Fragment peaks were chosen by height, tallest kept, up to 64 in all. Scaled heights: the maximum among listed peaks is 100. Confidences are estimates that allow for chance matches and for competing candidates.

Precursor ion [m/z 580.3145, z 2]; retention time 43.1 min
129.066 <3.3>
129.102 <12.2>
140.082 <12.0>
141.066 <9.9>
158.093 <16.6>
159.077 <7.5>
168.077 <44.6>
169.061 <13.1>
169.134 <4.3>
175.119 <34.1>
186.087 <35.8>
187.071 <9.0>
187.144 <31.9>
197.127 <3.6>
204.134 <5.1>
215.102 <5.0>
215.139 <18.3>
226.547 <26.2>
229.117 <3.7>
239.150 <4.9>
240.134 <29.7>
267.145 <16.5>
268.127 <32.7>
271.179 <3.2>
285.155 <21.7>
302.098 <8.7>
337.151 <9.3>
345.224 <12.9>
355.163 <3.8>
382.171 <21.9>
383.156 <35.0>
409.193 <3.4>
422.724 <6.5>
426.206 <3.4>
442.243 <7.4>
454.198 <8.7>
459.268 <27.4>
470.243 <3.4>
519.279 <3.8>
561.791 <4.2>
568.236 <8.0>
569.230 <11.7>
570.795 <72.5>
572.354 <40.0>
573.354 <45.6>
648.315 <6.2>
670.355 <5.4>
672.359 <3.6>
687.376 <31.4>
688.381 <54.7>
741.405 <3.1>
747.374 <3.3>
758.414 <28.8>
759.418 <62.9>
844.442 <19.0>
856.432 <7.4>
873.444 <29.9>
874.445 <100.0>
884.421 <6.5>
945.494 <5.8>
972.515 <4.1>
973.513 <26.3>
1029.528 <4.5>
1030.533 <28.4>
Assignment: TLTPVESIDGK
How sure: strong, 90%
Modifications: none | Molecular formula: C50H86N12O19 | Theoretical neutral mass: 1158.6132 Da | Precursor error: +1.1 ppm | Stretches of unproven order: T1-L2, P4-V5, S7-D9, G10-K11
Peak labels:
129.066 <3.3> (?)
129.102 <12.2> (y1-H2O)
140.082 <12.0> (?)
141.066 <9.9> (?)
158.093 <16.6> (?)
159.077 <7.5> (?)
168.077 <44.6> (?)
169.061 <13.1> (?)
169.134 <4.3> (?)
175.119 <34.1> (?)
186.087 <35.8> (?)
187.071 <9.0> (?)
187.144 <31.9> (a2)
197.127 <3.6> (b2-H2O)
204.134 <5.1> (y2)
215.102 <5.0> (?)
215.139 <18.3> (b2)
226.547 <26.2> (?)
229.117 <3.7> (?)
239.150 <4.9> (?)
240.134 <29.7> (?)
267.145 <16.5> (?)
268.127 <32.7> (?)
271.179 <3.2> (?)
285.155 <21.7> (?)
302.098 <8.7> (?)
337.151 <9.3> (?)
345.224 <12.9> (?)
355.163 <3.8> (?)
382.171 <21.9> (?)
383.156 <35.0> (?)
409.193 <3.4> (?)
422.724 <6.5> (y8++)
426.206 <3.4> (?)
442.243 <7.4> (?)
454.198 <8.7> (?)
459.268 <27.4> (?)
470.243 <3.4> (?)
519.279 <3.8> (y5)
561.791 <4.2> (?)
568.236 <8.0> (?)
569.230 <11.7> (?)
570.795 <72.5> (?)
572.354 <40.0> (?)
573.354 <45.6> (?)
648.315 <6.2> (y6)
670.355 <5.4> (?)
672.359 <3.6> (?)
687.376 <31.4> (?)
688.381 <54.7> (?)
741.405 <3.1> (?)
747.374 <3.3> (?)
758.414 <28.8> (?)
759.418 <62.9> (?)
844.442 <19.0> (y8)
856.432 <7.4> (?)
873.444 <29.9> (?)
874.445 <100.0> (?)
884.421 <6.5> (?)
945.494 <5.8> (y9)
972.515 <4.1> (?)
973.513 <26.3> (?)
1029.528 <4.5> (?)
1030.533 <28.4> (?)
Probable second peptide in the scan: QGVDADINGLR, charge 2, m/z 579.30; its peaks: 175.119 y1 | 186.087 b2 | 285.155 b3 | 345.224 y3 | 459.268 y4 | 572.354 y5 | 687.376 y6 | 758.414 y7 | 873.444 y8 | 972.515 y9 | 1029.528 y10

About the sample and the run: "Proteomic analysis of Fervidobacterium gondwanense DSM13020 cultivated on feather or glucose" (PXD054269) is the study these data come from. This sample is of Fervidobacterium gondwanense DSM 13020 origin. Experimental condition: strain: DSM 13020; genome: CP126501. Enzymatic digestion was performed using trypsin. Spectrometer: Orbitrap Exploris 480.